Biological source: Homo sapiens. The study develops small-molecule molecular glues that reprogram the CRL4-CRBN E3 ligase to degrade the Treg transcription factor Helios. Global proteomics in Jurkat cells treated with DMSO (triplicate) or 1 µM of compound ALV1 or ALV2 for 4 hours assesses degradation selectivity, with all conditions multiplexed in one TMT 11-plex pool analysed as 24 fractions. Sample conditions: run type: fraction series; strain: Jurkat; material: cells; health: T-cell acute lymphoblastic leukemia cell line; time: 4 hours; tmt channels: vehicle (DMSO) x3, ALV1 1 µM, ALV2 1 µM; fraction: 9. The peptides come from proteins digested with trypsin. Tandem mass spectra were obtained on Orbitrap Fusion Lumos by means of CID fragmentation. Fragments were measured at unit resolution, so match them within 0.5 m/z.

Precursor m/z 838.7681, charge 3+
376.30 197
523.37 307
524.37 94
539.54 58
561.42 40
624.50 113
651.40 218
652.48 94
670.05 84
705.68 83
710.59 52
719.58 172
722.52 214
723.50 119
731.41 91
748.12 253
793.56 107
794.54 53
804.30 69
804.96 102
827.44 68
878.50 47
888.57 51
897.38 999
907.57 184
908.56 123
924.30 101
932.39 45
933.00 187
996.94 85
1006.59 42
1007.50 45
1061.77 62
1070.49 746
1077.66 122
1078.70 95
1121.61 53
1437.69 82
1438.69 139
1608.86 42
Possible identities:
#1 [TMT6plex]-VC[Carbamidomethyl]LEFQDC[Carbamidomethyl]GVGLNAAQFK[TMT6plex] | 99%
Theoretical neutral mass: 2513.2812 Da | Matched intensity: 83% | Cleavages seen: 13 of 17 | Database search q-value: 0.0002 | Precursor neutral mass: 2513.282 Da | Stretches of unproven order: V1-E4, C8-G9
Fragment matches: 897.38 = b_14^2 | 1070.49 = b_17^2 | 523.37 = y_2 | 748.12 = b_11^2 | 651.40 = y_3 | 722.52 = y_4 | 376.30 = y_1 | 907.57 = y_6 | 719.58 = b_10^2 | 908.56 = y_6+i | 1077.66 = y_8 | 723.50 = y_4+i | 793.56 = y_5 | 1078.70 = y_8+i | 652.48 = y_3+i | 524.37 = y_2+i | 731.41 = b_4 | 996.94 = b_16^2 | 670.05 = b_9^2 | 1437.69 = b_10 | 804.30 = b_12^2 | 539.54 = y_8^2 | 794.54 = y_5+i | 1121.61 = b_7 | 710.59 = b_10-18^2 | 878.50 = b_5 | 932.39 = b_15^2 | 1006.59 = b_6 | 561.42 = b_7^2